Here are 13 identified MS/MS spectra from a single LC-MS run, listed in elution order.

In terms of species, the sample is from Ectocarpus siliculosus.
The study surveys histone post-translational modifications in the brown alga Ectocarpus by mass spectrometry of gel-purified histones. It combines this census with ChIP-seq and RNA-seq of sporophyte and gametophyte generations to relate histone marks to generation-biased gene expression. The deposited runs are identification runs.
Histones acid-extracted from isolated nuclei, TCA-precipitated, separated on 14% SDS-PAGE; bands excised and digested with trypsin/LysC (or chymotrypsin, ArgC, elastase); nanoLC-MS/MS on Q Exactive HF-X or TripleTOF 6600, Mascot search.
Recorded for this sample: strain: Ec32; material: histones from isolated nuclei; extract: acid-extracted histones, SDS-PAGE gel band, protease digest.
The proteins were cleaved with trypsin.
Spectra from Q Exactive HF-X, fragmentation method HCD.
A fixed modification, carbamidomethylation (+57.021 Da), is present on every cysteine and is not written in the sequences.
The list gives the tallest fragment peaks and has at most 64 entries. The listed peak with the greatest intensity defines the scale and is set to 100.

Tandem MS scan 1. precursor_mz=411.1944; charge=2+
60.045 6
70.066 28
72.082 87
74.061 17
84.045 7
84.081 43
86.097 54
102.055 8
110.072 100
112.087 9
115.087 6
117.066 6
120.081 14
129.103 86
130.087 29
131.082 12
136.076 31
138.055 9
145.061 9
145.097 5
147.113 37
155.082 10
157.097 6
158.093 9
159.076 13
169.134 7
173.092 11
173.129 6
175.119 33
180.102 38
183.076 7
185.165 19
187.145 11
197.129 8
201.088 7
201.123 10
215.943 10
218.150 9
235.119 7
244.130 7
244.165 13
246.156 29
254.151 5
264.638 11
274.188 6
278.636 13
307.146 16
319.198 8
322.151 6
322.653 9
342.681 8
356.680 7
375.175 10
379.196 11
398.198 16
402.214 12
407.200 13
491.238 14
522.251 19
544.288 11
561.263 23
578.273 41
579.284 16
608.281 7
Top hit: LM[Oxidation]AEDAR (prob. 90%)
Ions assigned:
60.045 6 ?
70.066 28 ?
72.082 87 ?
74.061 17 ?
84.045 7 imm. E-H2O
84.081 43 ?
86.097 54 imm. L/I
102.055 8 imm. E
110.072 100 ?
112.087 9 imm. R-NH3
115.087 6 ?
117.066 6 ?
120.081 14 ?
129.103 86 ?
130.087 29 ?
131.082 12 ?
136.076 31 ?
138.055 9 ?
145.061 9 ?
145.097 5 ?
147.113 37 ?
155.082 10 ?
157.097 6 ?
158.093 9 y1-NH3
159.076 13 ?
169.134 7 ?
173.092 11 ?
173.129 6 ?
175.119 33 y1
180.102 38 ?
183.076 7 ?
185.165 19 ?
187.145 11 ?
197.129 8 b2-CH4SO
201.088 7 ?
201.123 10 ?
215.943 10 ?
218.150 9 ?
235.119 7 ?
244.130 7 ?
244.165 13 ?
246.156 29 y2
254.151 5 ?
264.638 11 ?
274.188 6 ?
278.636 13 ?
307.146 16 ?
319.198 8 ?
322.151 6 ?
322.653 9 ?
342.681 8 ?
356.680 7 ?
375.175 10 ?
379.196 11 precursor-CH4SO^2+
398.198 16 ?
402.214 12 ?
407.200 13 ?
491.238 14 ?
522.251 19 ?
544.288 11 ?
561.263 23 y5
578.273 41 ?
579.284 16 ?
608.281 7 ?

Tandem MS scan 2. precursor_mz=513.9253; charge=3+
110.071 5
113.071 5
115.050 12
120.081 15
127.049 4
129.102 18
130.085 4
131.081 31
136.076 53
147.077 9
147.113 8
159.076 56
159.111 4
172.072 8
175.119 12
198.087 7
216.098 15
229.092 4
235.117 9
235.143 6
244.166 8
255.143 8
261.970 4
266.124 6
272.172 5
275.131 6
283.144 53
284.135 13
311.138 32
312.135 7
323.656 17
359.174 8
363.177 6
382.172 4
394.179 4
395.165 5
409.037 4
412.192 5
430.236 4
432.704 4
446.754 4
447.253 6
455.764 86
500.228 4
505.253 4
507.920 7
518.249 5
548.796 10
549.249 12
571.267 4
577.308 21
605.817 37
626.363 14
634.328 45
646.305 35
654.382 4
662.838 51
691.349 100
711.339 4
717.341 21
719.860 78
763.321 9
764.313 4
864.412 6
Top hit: TGGGGGGADQRPVSAPR (prob. 99%)
Ions assigned:
110.071 5 ?
113.071 5 ?
115.050 12 GG internal
120.081 15 ?
127.049 4 ?
129.102 18 ?
130.085 4 ?
131.081 31 a2
136.076 53 ?
147.077 9 ?
147.113 8 ?
159.076 56 b2
159.111 4 ?
172.072 8 GGG internal
175.119 12 y1
198.087 7 b3-H2O
216.098 15 b3
229.092 4 GGGG internal
235.117 9 ?
235.143 6 ?
244.166 8 ?
255.143 8 y2-NH3
261.970 4 ?
266.124 6 ?
272.172 5 y2
275.131 6 ?
283.144 53 ?
284.135 13 ?
311.138 32 ?
312.135 7 ?
323.656 17 ?
359.174 8 ?
363.177 6 ?
382.172 4 ?
394.179 4 ?
395.165 5 ?
409.037 4 ?
412.192 5 ?
430.236 4 y4
432.704 4 ?
446.754 4 y8-H2O^2+
447.253 6 y8-NH3^2+
455.764 86 y8^2+
500.228 4 ?
505.253 4 ?
507.920 7 precursor-H2O^3+
518.249 5 ?
548.796 10 y10^2+
549.249 12 ?
571.267 4 ?
577.308 21 y11^2+
605.817 37 y12^2+
626.363 14 y6
634.328 45 y13^2+
646.305 35 ?
654.382 4 ?
662.838 51 y14^2+
691.349 100 y15^2+
711.339 4 ?
717.341 21 ?
719.860 78 y16^2+
763.321 9 ?
764.313 4 ?
864.412 6 ?

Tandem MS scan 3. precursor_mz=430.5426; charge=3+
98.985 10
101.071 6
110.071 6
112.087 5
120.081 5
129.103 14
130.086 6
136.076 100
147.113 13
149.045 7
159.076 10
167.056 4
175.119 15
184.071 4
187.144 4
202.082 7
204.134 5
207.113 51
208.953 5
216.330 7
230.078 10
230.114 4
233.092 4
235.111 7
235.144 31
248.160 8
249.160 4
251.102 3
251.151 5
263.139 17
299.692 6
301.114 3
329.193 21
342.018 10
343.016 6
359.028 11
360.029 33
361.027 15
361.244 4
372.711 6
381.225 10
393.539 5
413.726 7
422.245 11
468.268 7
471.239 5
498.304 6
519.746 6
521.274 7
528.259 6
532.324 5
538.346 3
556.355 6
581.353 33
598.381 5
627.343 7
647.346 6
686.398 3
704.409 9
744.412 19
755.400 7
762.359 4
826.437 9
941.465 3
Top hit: AYNDAQEHLTK (prob. 99%)
Ions assigned:
98.985 10 ?
101.071 6 imm. Q
110.071 6 imm. H
112.087 5 ?
120.081 5 ?
129.103 14 y1-H2O
130.086 6 y1-NH3
136.076 100 imm. Y
147.113 13 y1
149.045 7 ?
159.076 10 ?
167.056 4 ?
175.119 15 ?
184.071 4 ?
187.144 4 ?
202.082 7 ?
204.134 5 ?
207.113 51 a2
208.953 5 ?
216.330 7 ?
230.078 10 ?
230.114 4 ?
233.092 4 ?
235.111 7 b2
235.144 31 ?
248.160 8 y2
249.160 4 ?
251.102 3 ?
251.151 5 ?
263.139 17 ?
299.692 6 ?
301.114 3 NDA internal
329.193 21 ?
342.018 10 ?
343.016 6 ?
359.028 11 ?
360.029 33 ?
361.027 15 ?
361.244 4 y3
372.711 6 ?
381.225 10 ?
393.539 5 ?
413.726 7 y7^2+
422.245 11 ?
468.268 7 ?
471.239 5 y8^2+
498.304 6 y4
519.746 6 y9-NH3^2+
521.274 7 ?
528.259 6 y9^2+
532.324 5 ?
538.346 3 ?
556.355 6 ?
581.353 33 ?
598.381 5 ?
627.343 7 y5
647.346 6 ?
686.398 3 ?
704.409 9 ?
744.412 19 ?
755.400 7 y6
762.359 4 ?
826.437 9 y7
941.465 3 y8

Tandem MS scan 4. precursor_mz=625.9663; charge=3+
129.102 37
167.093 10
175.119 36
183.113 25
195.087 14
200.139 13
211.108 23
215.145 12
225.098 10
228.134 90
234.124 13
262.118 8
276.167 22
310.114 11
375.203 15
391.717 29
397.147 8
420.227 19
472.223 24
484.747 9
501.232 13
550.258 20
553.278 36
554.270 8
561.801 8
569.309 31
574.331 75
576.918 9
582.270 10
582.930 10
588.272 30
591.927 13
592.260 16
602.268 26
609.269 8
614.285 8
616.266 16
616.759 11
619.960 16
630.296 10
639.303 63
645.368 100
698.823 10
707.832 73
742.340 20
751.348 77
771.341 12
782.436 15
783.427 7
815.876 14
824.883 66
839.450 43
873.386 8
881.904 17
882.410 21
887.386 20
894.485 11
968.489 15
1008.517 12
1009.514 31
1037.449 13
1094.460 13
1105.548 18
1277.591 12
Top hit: LNFSHGDHEGHAGTLQR (prob. 99%)
Ions assigned:
129.102 37 ?
167.093 10 HG-CO internal
175.119 36 y1
183.113 25 ?
195.087 14 HG internal
200.139 13 a2
211.108 23 b2-NH3
215.145 12 ?
225.098 10 SH internal
228.134 90 b2
234.124 13 NF-CO internal
262.118 8 NF internal
276.167 22 ?
310.114 11 HGD internal
375.203 15 b3
391.717 29 y7^2+
397.147 8 SHGD internal
420.227 19 y8^2+
472.223 24 ?
484.747 9 y9^2+
501.232 13 y14^3+
550.258 20 y15^3+
553.278 36 y10^2+
554.270 8 ?
561.801 8 ?
569.309 31 ?
574.331 75 y5
576.918 9 ?
582.270 10 b5-NH3
582.930 10 ?
588.272 30 y16^3+
591.927 13 ?
592.260 16 ?
602.268 26 ?
609.269 8 ?
614.285 8 ?
616.266 16 b11^2+
616.759 11 ?
619.960 16 precursor-H2O^3+
630.296 10 y12-H2O^2+
639.303 63 y12^2+
645.368 100 y6
698.823 10 y13-H2O^2+
707.832 73 y13^2+
742.340 20 y14-H2O^2+
751.348 77 y14^2+
771.341 12 b7
782.436 15 ?
783.427 7 ?
815.876 14 y15-H2O^2+
824.883 66 y15^2+
839.450 43 y8
873.386 8 y16-NH3^2+
881.904 17 y16^2+
882.410 21 y16^2+ 13C
887.386 20 ?
894.485 11 ?
968.489 15 y9
1008.517 12 ?
1009.514 31 ?
1037.449 13 b9
1094.460 13 b10
1105.548 18 y10
1277.591 12 y12

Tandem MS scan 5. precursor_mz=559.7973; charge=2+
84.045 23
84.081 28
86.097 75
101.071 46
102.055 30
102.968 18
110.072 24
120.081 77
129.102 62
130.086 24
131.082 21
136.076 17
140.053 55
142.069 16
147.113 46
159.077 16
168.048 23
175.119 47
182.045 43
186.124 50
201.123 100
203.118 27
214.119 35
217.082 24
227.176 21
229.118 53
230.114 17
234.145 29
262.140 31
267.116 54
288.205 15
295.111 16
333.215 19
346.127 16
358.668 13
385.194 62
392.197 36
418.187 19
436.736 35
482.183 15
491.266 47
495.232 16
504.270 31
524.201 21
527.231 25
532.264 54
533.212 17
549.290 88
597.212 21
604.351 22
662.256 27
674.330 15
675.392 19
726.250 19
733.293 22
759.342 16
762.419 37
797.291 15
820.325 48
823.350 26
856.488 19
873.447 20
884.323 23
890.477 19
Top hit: VEQSAIVNMK (prob. 99%)
Ions assigned:
84.045 23 imm. E-H2O
84.081 28 imm. K-NH3
86.097 75 imm. L/I
101.071 46 imm. Q
102.055 30 imm. E
102.968 18 ?
110.072 24 ?
120.081 77 ?
129.102 62 y1-H2O
130.086 24 y1-NH3
131.082 21 ?
136.076 17 ?
140.053 55 ?
142.069 16 ?
147.113 46 y1
159.077 16 ?
168.048 23 ?
175.119 47 ?
182.045 43 ?
186.124 50 ?
201.123 100 a2
203.118 27 ?
214.119 35 ?
217.082 24 ?
227.176 21 ?
229.118 53 b2
230.114 17 ?
234.145 29 ?
262.140 31 ?
267.116 54 ?
288.205 15 ?
295.111 16 ?
333.215 19 ?
346.127 16 ?
358.668 13 ?
385.194 62 ?
392.197 36 y3
418.187 19 ?
436.736 35 y8-H2O^2+
482.183 15 ?
491.266 47 y4
495.232 16 ?
504.270 31 ?
524.201 21 ?
527.231 25 ?
532.264 54 ?
533.212 17 ?
549.290 88 ?
597.212 21 ?
604.351 22 y5
662.256 27 ?
674.330 15 ?
675.392 19 y6
726.250 19 ?
733.293 22 ?
759.342 16 ?
762.419 37 y7
797.291 15 ?
820.325 48 ?
823.350 26 ?
856.488 19 ?
873.447 20 y8-NH3
884.323 23 ?
890.477 19 y8

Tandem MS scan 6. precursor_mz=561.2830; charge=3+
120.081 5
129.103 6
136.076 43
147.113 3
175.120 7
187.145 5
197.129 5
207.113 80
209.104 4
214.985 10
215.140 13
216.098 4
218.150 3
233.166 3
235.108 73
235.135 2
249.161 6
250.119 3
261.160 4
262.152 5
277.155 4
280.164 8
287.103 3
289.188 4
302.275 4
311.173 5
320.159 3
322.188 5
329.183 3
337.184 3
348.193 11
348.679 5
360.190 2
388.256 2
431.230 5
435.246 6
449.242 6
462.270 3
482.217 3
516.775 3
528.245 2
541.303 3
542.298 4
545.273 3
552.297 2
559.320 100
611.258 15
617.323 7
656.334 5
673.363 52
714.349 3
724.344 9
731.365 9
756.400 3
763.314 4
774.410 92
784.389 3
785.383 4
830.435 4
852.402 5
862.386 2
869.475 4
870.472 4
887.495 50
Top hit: AHICEIQVNGGDVAAK (prob. 90%)
Ions assigned:
120.081 5 ?
129.103 6 y1-H2O
136.076 43 ?
147.113 3 y1
175.120 7 ?
187.145 5 ?
197.129 5 ?
207.113 80 ?
209.104 4 b2
214.985 10 ?
215.140 13 ?
216.098 4 ?
218.150 3 y2
233.166 3 ?
235.108 73 ?
235.135 2 ?
249.161 6 ?
250.119 3 ?
261.160 4 ?
262.152 5 ?
277.155 4 ?
280.164 8 ?
287.103 3 ?
289.188 4 y3
302.275 4 ?
311.173 5 ?
320.159 3 ?
322.188 5 b3
329.183 3 ?
337.184 3 ?
348.193 11 ?
348.679 5 ?
360.190 2 ?
388.256 2 y4
431.230 5 ?
435.246 6 ?
449.242 6 ?
462.270 3 ?
482.217 3 b4
516.775 3 ?
528.245 2 ?
541.303 3 ?
542.298 4 y6-H2O
545.273 3 ?
552.297 2 ?
559.320 100 ?
611.258 15 b5
617.323 7 y7
656.334 5 ?
673.363 52 ?
714.349 3 y8-NH3
724.344 9 b6
731.365 9 y8
756.400 3 ?
763.314 4 ?
774.410 92 ?
784.389 3 ?
785.383 4 ?
830.435 4 y9
852.402 5 b7
862.386 2 ?
869.475 4 ?
870.472 4 ?
887.495 50 ?
Probably co-isolated: AYLTNPTVSR [z=2] - y1 175.120, b2 235.108, y2 262.152, b3 348.193, b4 449.242, y4 462.270, y5 559.320, y6 673.363, y7 774.410, y8 887.495

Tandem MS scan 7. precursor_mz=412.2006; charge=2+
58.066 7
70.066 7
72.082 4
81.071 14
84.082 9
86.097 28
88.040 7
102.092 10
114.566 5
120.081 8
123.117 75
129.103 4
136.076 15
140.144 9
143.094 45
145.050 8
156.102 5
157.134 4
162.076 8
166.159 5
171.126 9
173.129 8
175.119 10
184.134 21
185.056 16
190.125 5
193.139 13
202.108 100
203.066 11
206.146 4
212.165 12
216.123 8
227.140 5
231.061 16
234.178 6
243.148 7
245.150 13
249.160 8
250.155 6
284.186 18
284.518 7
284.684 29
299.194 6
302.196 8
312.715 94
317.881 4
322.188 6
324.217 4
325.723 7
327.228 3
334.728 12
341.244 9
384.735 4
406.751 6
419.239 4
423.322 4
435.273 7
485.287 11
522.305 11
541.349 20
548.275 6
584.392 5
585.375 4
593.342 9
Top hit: DDASLFR (prob. 90%)
Ions assigned:
58.066 7 ?
70.066 7 ?
72.082 4 ?
81.071 14 ?
84.082 9 ?
86.097 28 imm. L/I
88.040 7 a1
102.092 10 ?
114.566 5 ?
120.081 8 imm. F
123.117 75 ?
129.103 4 ?
136.076 15 ?
140.144 9 ?
143.094 45 ?
145.050 8 ?
156.102 5 ?
157.134 4 ?
162.076 8 ?
166.159 5 ?
171.126 9 ?
173.129 8 ?
175.119 10 y1
184.134 21 ?
185.056 16 ?
190.125 5 ?
193.139 13 ?
202.108 100 ?
203.066 11 a2
206.146 4 ?
212.165 12 ?
216.123 8 ?
227.140 5 ?
231.061 16 b2
234.178 6 ?
243.148 7 ?
245.150 13 ?
249.160 8 ?
250.155 6 ?
284.186 18 ?
284.518 7 ?
284.684 29 ?
299.194 6 ?
302.196 8 ?
312.715 94 ?
317.881 4 ?
322.188 6 y2
324.217 4 ?
325.723 7 ?
327.228 3 ?
334.728 12 ?
341.244 9 ?
384.735 4 ?
406.751 6 ?
419.239 4 ?
423.322 4 ?
435.273 7 y3
485.287 11 ?
522.305 11 y4
541.349 20 ?
548.275 6 ?
584.392 5 ?
585.375 4 ?
593.342 9 y5

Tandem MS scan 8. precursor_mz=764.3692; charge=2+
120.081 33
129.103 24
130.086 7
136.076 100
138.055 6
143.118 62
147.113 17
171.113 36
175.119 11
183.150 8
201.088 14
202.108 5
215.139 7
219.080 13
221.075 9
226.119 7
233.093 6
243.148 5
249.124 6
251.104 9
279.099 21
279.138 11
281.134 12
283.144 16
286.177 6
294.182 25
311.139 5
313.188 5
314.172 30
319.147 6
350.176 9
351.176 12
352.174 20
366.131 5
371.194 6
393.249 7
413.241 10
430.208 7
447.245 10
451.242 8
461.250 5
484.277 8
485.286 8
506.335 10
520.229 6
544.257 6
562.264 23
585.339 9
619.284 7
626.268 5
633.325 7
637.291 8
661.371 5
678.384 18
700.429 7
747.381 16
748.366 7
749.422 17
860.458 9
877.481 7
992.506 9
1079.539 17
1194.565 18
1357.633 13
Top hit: AVYDSDQAGDLVFK (prob. 99%)
Ions assigned:
120.081 33 imm. F
129.103 24 y1-H2O
130.086 7 y1-NH3
136.076 100 imm. Y
138.055 6 ?
143.118 62 a2
147.113 17 y1
171.113 36 b2
175.119 11 ?
183.150 8 ?
201.088 14 ?
202.108 5 ?
215.139 7 ?
219.080 13 ?
221.075 9 ?
226.119 7 ?
233.093 6 ?
243.148 5 ?
249.124 6 ?
251.104 9 YD-CO internal
279.099 21 YD internal
279.138 11 ?
281.134 12 ?
283.144 16 ?
286.177 6 ?
294.182 25 y2
311.139 5 ?
313.188 5 ?
314.172 30 ?
319.147 6 ?
350.176 9 ?
351.176 12 ?
352.174 20 ?
366.131 5 YDS internal
371.194 6 ?
393.249 7 y3
413.241 10 ?
430.208 7 ?
447.245 10 ?
451.242 8 ?
461.250 5 ?
484.277 8 ?
485.286 8 ?
506.335 10 y4
520.229 6 ?
544.257 6 ?
562.264 23 ?
585.339 9 ?
619.284 7 ?
626.268 5 ?
633.325 7 ?
637.291 8 ?
661.371 5 ?
678.384 18 y6
700.429 7 ?
747.381 16 ?
748.366 7 ?
749.422 17 y7
860.458 9 y8-NH3
877.481 7 y8
992.506 9 y9
1079.539 17 y10
1194.565 18 y11
1357.633 13 y12

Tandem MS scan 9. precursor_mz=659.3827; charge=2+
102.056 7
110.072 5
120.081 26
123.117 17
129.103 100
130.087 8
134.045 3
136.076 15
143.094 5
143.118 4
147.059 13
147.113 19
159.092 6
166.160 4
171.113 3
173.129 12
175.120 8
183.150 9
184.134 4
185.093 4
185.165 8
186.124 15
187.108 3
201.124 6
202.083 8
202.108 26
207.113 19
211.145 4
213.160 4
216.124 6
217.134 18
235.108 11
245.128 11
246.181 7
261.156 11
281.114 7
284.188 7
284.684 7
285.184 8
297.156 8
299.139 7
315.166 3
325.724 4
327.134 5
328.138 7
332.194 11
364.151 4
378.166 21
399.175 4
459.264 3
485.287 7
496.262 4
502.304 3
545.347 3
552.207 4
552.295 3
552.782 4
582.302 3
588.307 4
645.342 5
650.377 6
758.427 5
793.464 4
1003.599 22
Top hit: EGKPITFWLVK (prob. 99%)
Ions assigned:
102.056 7 a1
110.072 5 ?
120.081 26 imm. F
123.117 17 ?
129.103 100 y1-H2O
130.087 8 y1-NH3
134.045 3 ?
136.076 15 ?
143.094 5 ?
143.118 4 ?
147.059 13 ?
147.113 19 y1
159.092 6 imm. W
166.160 4 ?
171.113 3 ?
173.129 12 ?
175.120 8 ?
183.150 9 ?
184.134 4 ?
185.093 4 ?
185.165 8 ?
186.124 15 ?
187.108 3 ?
201.124 6 ?
202.083 8 ?
202.108 26 ?
207.113 19 ?
211.145 4 ?
213.160 4 ?
216.124 6 ?
217.134 18 ?
235.108 11 ?
245.128 11 ?
246.181 7 y2
261.156 11 ?
281.114 7 ?
284.188 7 ?
284.684 7 ?
285.184 8 ?
297.156 8 b3-H2O
299.139 7 ?
315.166 3 b3
325.724 4 ?
327.134 5 ?
328.138 7 ?
332.194 11 ?
364.151 4 ?
378.166 21 ?
399.175 4 ?
459.264 3 ?
485.287 7 ?
496.262 4 ?
502.304 3 y8^2+
545.347 3 y4
552.207 4 ?
552.295 3 ?
552.782 4 ?
582.302 3 ?
588.307 4 ?
645.342 5 ?
650.377 6 precursor-H2O^2+
758.427 5 ?
793.464 4 y6
1003.599 22 y8

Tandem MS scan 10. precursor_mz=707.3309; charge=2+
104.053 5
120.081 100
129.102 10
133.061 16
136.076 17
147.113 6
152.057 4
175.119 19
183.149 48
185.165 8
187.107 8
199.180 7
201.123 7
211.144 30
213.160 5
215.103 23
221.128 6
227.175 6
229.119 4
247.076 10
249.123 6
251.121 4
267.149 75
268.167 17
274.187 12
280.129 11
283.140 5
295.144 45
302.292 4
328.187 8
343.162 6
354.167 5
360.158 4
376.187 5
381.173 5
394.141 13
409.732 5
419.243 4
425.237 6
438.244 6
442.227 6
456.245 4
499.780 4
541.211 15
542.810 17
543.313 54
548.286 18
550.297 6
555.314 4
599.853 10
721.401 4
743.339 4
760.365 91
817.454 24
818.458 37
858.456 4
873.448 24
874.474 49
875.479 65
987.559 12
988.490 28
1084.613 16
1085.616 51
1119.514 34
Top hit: FFMDIPDEMLR (prob. 99%)
Ions assigned:
104.053 5 imm. M
120.081 100 imm. F
129.102 10 ?
133.061 16 ?
136.076 17 ?
147.113 6 ?
152.057 4 ?
175.119 19 y1
183.149 48 ?
185.165 8 ?
187.107 8 ?
199.180 7 ?
201.123 7 ?
211.144 30 ?
213.160 5 ?
215.103 23 ?
221.128 6 ?
227.175 6 ?
229.119 4 ?
247.076 10 ?
249.123 6 ?
251.121 4 ?
267.149 75 a2
268.167 17 ?
274.187 12 ?
280.129 11 ?
283.140 5 ?
295.144 45 b2
302.292 4 ?
328.187 8 ?
343.162 6 ?
354.167 5 ?
360.158 4 MDI internal
376.187 5 ?
381.173 5 ?
394.141 13 FMD internal
409.732 5 ?
419.243 4 y3
425.237 6 ?
438.244 6 ?
442.227 6 ?
456.245 4 ?
499.780 4 ?
541.211 15 b4
542.810 17 ?
543.313 54 ?
548.286 18 y4
550.297 6 ?
555.314 4 ?
599.853 10 ?
721.401 4 ?
743.339 4 y6-NH3
760.365 91 y6
817.454 24 ?
818.458 37 ?
858.456 4 ?
873.448 24 y7
874.474 49 ?
875.479 65 ?
987.559 12 ?
988.490 28 ?
1084.613 16 ?
1085.616 51 ?
1119.514 34 y9
Probably co-isolated: VDLPLGPGLFEVR [z=2] - b2 215.103, y2 274.187, b3 328.187, b4 425.237, y4 550.297, y7 817.454, y8 874.474, y9 987.559, y10 1084.613

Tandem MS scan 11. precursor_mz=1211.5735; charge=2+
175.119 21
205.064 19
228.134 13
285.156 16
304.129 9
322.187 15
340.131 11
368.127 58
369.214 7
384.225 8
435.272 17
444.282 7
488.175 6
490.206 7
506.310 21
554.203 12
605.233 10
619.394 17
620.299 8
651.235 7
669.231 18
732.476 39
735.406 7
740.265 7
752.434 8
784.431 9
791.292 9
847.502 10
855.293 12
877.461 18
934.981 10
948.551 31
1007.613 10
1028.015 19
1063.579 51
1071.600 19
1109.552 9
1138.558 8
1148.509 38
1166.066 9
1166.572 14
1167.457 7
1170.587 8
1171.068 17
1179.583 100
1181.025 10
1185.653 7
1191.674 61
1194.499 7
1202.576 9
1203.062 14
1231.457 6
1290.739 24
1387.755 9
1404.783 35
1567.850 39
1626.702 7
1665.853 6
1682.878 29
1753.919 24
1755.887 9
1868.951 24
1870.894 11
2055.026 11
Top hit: M[Oxidation]GYWDADYNVKDTDILALFR (prob. 99%)
Ions assigned:
175.119 21 y1
205.064 19 b2
228.134 13 ?
285.156 16 ?
304.129 9 b3-CH4SO
322.187 15 y2
340.131 11 a3
368.127 58 b3
369.214 7 ?
384.225 8 ?
435.272 17 y3
444.282 7 ?
488.175 6 WDAD internal
490.206 7 b4-CH4SO
506.310 21 y4
554.203 12 b4
605.233 10 b5-CH4SO
619.394 17 y5
620.299 8 ?
651.235 7 ?
669.231 18 b5
732.476 39 y6
735.406 7 ?
740.265 7 b6
752.434 8 ?
784.431 9 y13^2+
791.292 9 ?
847.502 10 y7
855.293 12 b7
877.461 18 y15^2+
934.981 10 y16^2+
948.551 31 y8
1007.613 10 ?
1028.015 19 y17^2+
1063.579 51 y9
1071.600 19 ?
1109.552 9 y18^2+
1138.558 8 ?
1148.509 38 ?
1166.066 9 ?
1166.572 14 ?
1167.457 7 ?
1170.587 8 ?
1171.068 17 ?
1179.583 100 ?
1181.025 10 ?
1185.653 7 ?
1191.674 61 y10
1194.499 7 ?
1202.576 9 precursor-H2O^2+
1203.062 14 precursor-NH3^2+
1231.457 6 b10
1290.739 24 y11
1387.755 9 y12-NH3
1404.783 35 y12
1567.850 39 y13
1626.702 7 ?
1665.853 6 y14-NH3
1682.878 29 y14
1753.919 24 y15
1755.887 9 ?
1868.951 24 y16
1870.894 11 ?
2055.026 11 y17
Probably co-isolated: NLGVPSALPGQAAGGLSGLGAAGAGGFQANPQLLAQVM[Oxidation]R [z=3] - b2 228.134, b3 285.156, b4 384.225, b8 752.434, y9 1071.600

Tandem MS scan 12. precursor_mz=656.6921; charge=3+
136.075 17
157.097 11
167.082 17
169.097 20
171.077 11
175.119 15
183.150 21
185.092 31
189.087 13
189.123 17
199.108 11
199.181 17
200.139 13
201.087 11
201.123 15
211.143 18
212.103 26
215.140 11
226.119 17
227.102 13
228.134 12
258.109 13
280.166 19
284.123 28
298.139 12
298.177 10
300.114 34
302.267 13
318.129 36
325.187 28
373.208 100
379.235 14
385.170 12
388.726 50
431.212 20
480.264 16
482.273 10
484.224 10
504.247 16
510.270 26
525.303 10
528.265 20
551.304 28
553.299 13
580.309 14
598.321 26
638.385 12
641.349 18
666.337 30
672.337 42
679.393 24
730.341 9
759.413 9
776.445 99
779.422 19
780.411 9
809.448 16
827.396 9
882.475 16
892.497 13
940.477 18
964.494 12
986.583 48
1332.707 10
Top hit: QVAEGLPADTPLPPFFLR (prob. 90%)
Ions assigned:
136.075 17 ?
157.097 11 ?
167.082 17 ?
169.097 20 ?
171.077 11 ?
175.119 15 y1
183.150 21 ?
185.092 31 ?
189.087 13 ?
189.123 17 ?
199.108 11 ?
199.181 17 ?
200.139 13 a2
201.087 11 ?
201.123 15 ?
211.143 18 ?
212.103 26 ?
215.140 11 ?
226.119 17 ?
227.102 13 ?
228.134 12 b2
258.109 13 AEG internal
280.166 19 ?
284.123 28 PAD internal
298.139 12 ?
298.177 10 ?
300.114 34 ?
302.267 13 ?
318.129 36 ?
325.187 28 ?
373.208 100 ?
379.235 14 ?
385.170 12 PADT internal
388.726 50 y6^2+
431.212 20 ?
480.264 16 ?
482.273 10 ?
484.224 10 ?
504.247 16 ?
510.270 26 ?
525.303 10 ?
528.265 20 ?
551.304 28 ?
553.299 13 ?
580.309 14 b6-H2O
598.321 26 b6
638.385 12 ?
641.349 18 ?
666.337 30 ?
672.337 42 ?
679.393 24 y5
730.341 9 ?
759.413 9 y6-NH3
776.445 99 y6
779.422 19 ?
780.411 9 ?
809.448 16 ?
827.396 9 ?
882.475 16 ?
892.497 13 ?
940.477 18 ?
964.494 12 ?
986.583 48 y8
1332.707 10 ?
Probably co-isolated: TSELPLPAMPSLG [z=2] - b2 189.087, y2 189.123, b3 318.129, y4 373.208, b4 431.212, y5 504.247, b5 528.265, b6 641.349, y7 672.337, y9 882.475, b9 940.477

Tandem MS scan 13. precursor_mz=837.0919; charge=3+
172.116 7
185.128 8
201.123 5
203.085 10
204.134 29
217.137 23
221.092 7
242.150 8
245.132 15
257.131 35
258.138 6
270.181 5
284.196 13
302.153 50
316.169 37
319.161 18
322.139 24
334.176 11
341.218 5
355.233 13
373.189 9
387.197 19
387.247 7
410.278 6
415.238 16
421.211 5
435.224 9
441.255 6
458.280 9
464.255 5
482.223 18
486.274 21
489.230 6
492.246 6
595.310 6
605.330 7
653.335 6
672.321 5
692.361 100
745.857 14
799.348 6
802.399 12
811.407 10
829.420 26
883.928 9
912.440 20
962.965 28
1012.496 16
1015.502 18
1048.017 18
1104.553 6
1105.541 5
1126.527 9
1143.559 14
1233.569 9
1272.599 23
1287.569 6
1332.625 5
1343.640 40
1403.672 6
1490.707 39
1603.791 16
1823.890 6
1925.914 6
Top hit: VAMLAVTGYLFAEQWHPLYDGK (prob. 99%)
Ions assigned:
172.116 7 ?
185.128 8 LA internal
201.123 5 VT internal
203.085 10 AM internal
204.134 29 y2
217.137 23 ML-CO internal
221.092 7 GY internal
242.150 8 ?
245.132 15 ML internal
257.131 35 ?
258.138 6 ?
270.181 5 ?
284.196 13 LAV internal
302.153 50 b3
316.169 37 AML internal
319.161 18 y3
322.139 24 TGY internal
334.176 11 GYL internal
341.218 5 ?
355.233 13 ?
373.189 9 ?
387.197 19 ?
387.247 7 ?
410.278 6 ?
415.238 16 b4
421.211 5 VTGY internal
435.224 9 TGYL internal
441.255 6 ?
458.280 9 a5
464.255 5 ?
482.223 18 y4
486.274 21 b5
489.230 6 ?
492.246 6 ?
595.310 6 y5
605.330 7 ?
653.335 6 ?
672.321 5 y11^2+
692.361 100 y6
745.857 14 y12^2+
799.348 6 ?
802.399 12 y13^2+
811.407 10 y7-H2O
829.420 26 y7
883.928 9 y14^2+
912.440 20 y15^2+
962.965 28 y16^2+
1012.496 16 y17^2+
1015.502 18 y8
1048.017 18 y18^2+
1104.553 6 y19^2+
1105.541 5 ?
1126.527 9 y9-NH3
1143.559 14 y9
1233.569 9 ?
1272.599 23 y10
1287.569 6 ?
1332.625 5 ?
1343.640 40 y11
1403.672 6 ?
1490.707 39 y12
1603.791 16 y13
1823.890 6 y15
1925.914 6 ?